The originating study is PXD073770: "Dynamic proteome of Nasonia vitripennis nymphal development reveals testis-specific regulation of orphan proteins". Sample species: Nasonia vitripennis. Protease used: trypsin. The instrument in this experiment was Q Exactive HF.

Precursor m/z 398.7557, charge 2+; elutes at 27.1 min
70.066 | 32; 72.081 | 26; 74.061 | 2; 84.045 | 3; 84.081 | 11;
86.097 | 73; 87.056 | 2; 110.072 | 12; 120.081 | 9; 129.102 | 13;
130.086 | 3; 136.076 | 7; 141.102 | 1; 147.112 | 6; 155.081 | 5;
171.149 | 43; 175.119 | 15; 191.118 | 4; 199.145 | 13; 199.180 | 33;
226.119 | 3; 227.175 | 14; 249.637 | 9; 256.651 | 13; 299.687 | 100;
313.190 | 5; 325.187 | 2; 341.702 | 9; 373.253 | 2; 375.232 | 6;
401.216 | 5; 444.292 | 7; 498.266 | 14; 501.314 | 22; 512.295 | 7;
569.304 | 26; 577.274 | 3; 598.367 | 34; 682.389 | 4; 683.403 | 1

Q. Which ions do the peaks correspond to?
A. 175.119 [y1+], 373.253 [y3+], 444.292 [y4+], 501.314 [y5+], 598.367 [y6+], 299.687 [y6++], 199.145 [b2+], 171.149 [a2+], 155.081 [int PG], 226.119 [int PGA], 325.187 [int VPGA], 70.066 [immonium P], 72.081 [immonium V]

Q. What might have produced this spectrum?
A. VVPGAVVR
How sure: 99%
Runners-up: -

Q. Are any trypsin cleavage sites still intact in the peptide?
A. There are none.